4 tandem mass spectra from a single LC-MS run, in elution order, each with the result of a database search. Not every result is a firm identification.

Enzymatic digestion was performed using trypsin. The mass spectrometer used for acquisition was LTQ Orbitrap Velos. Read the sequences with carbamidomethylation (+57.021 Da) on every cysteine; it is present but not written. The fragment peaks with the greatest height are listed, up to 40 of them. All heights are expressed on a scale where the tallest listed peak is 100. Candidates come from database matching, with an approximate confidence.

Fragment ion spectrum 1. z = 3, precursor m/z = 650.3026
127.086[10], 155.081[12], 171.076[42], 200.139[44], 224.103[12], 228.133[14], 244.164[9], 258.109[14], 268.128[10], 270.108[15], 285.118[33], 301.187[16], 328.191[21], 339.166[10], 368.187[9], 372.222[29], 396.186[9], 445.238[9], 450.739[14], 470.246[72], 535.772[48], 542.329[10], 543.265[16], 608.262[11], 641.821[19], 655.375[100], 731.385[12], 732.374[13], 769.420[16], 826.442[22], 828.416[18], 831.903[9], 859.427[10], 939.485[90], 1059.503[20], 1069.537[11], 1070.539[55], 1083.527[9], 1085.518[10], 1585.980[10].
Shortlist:
- DGPP[Oxidation]GPAGNSGSP[Oxidation]GNP[Oxidation]GIAGPK, 65%
Observed mass: 1947.886 Da
Peak assignments:
  244.164 y2
  301.187 y3
  372.222 y4
  542.329 y6
  655.375 y7
  328.191 y7 2+
  769.420 y8
  826.442 y9
  939.485 y10
  470.246 y10 2+
  1083.527 y12
  270.108 b3
  608.262 b7
  127.086 int GP-CO
  155.081 int GP
  171.076 int P[Oxidation]G
  258.109 int GSP[Oxidation]
  268.128 int GPP[Oxidation]
  285.118 int P[Oxidation]GN
  339.166 int P[Oxidation]GPA
  396.186 int P[Oxidation]GPAG

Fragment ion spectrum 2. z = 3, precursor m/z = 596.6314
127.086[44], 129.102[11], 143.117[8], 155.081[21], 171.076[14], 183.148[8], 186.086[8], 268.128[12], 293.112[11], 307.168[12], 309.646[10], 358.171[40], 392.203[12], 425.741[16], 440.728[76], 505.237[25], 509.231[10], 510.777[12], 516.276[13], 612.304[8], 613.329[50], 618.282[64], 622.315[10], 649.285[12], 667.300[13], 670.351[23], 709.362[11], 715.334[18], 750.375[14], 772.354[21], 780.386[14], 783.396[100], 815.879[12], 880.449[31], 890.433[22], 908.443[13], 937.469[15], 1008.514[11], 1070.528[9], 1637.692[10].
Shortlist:
- TGPP[Oxidation]GPSGIAGPP[Oxidation]GPP[Oxidation]GAAGK, 35%
Observed mass: 1786.872 Da
Peak assignments:
  516.276 y6
  613.329 y7
  307.168 y7 2+
  670.351 y8
  783.396 y9
  392.203 y9 2+
  880.449 y10
  440.728 y10 2+
  937.469 y11
  1008.514 y12
  667.300 b8
  780.386 b9
  908.443 b11
  129.102 y1-H2O
  505.237 b6-H2O
  649.285 b8-H2O
  890.433 b11-H2O
  127.086 int GP-CO
  155.081 int GP
  171.076 int P[Oxidation]G
  268.128 int GPP[Oxidation]
  509.231 int PP[Oxidation]GPSG

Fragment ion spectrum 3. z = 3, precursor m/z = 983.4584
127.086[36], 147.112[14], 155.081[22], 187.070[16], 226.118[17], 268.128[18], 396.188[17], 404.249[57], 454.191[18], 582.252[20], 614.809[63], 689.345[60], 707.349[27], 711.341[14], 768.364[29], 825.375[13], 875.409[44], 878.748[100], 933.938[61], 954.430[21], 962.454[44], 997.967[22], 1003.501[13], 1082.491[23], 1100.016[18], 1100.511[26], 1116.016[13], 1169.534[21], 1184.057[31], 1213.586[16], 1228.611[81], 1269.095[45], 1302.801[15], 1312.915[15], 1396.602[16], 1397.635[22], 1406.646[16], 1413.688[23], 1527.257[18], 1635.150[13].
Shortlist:
- GEAGPP[Oxidation]GPAGFAGPP[Oxidation]GADGQPGAKGEP[Oxidation]GDTGVK, 35%
Observed mass: 2947.353 Da
Peak assignments:
  147.112 y1
  404.249 y4
  689.345 y7
  875.409 y9
  1003.501 y10
  1228.611 y13
  614.809 y13 2+
  1413.688 y15
  707.349 y15 2+
  933.938 y20 2+
  962.454 y21 2+
  997.967 y22 2+
  1100.016 y24 2+
  1184.057 y26 2+
  1269.095 y28 2+
  187.070 b2
  582.252 b7
  954.430 b11
  1082.491 b13
  127.086 int GP-CO
  155.081 int GP
  226.118 int QP
  268.128 int GPP[Oxidation]
  396.188 int P[Oxidation]GPAG
  454.191 int PP[Oxidation]GAD
  1100.511 y24 2+ 13C

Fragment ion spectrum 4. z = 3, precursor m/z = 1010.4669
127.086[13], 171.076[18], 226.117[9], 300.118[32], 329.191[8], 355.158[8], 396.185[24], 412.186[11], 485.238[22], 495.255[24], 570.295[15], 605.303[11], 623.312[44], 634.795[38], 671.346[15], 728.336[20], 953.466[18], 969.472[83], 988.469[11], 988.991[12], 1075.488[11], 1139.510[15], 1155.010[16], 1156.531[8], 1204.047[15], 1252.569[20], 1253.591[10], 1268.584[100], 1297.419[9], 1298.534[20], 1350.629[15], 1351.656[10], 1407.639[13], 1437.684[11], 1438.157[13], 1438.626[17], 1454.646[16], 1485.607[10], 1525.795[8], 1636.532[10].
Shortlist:
- GPP[Oxidation]GAVGAP[Oxidation]GPQGFQGPAGEP[Oxidation]GEP[Oxidation]GQTGP[Oxidation]AGPR, 30%
Observed mass: 3028.379 Da
Peak assignments:
  329.191 y3
  570.295 y6
  671.346 y7
  969.472 y10
  485.238 y10 2+
  1268.584 y13
  634.795 y13 2+
  1454.646 y15
  1204.047 y25 2+
  1438.157 y31 2+
  396.185 b5
  495.255 b6
  623.312 b8
  1350.629 b15
  605.303 b8-H2O
  127.086 a2
  171.076 int P[Oxidation]G
  226.117 int PQ
  300.118 int GEP[Oxidation]
  355.158 int PAGE